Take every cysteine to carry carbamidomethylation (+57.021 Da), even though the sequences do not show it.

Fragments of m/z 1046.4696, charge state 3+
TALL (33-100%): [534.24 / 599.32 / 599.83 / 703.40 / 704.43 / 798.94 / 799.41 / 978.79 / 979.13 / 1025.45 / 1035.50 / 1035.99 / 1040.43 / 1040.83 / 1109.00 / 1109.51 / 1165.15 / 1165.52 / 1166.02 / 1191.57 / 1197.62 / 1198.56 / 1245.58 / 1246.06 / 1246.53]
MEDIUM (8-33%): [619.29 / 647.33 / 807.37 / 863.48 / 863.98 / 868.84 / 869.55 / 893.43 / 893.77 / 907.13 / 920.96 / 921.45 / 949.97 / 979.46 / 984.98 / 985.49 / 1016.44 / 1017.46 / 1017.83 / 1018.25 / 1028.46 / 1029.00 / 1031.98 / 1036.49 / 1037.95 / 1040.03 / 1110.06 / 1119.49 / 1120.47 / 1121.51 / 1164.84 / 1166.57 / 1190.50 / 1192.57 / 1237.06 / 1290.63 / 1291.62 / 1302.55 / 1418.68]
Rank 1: SDSEDICLFTKDEPN[Deamidated]STPEKTEQFYR
Reliability: 50%
Other candidates: SDSEDICLFTKDEPNSTPEKTEQ[Deamidated]FYR, probability 20%
These differ only in where the modification sits.
Fragment ions, taking the likeliest candidate: 534.24 [b_5] | 599.32 [y_9++] | 619.29 [a_6] | 647.33 [b_6] | 799.41 [y_13++] | 807.37 [b_7] | 863.98 [y_14++] | 921.45 [y_15++] | 979.13 [y_24+++] | 985.49 [y_16++] | 1017.83 [y_25+++] | 1035.99 [y_17++] | 1040.43 [parent-H2O+++] | 1109.51 [y_18++] | 1166.02 [y_19++] | 1197.62 [y_9] | 1246.06 [y_20++] | 1302.55 [y_21++]

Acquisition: The sample analysed here came from Homo sapiens. The protein sample was treated with trypsin for digestion. Data were collected with HCD fragmentation on Orbitrap Fusion Lumos. Fragment masses are of low resolution, good to about 0.5 m/z.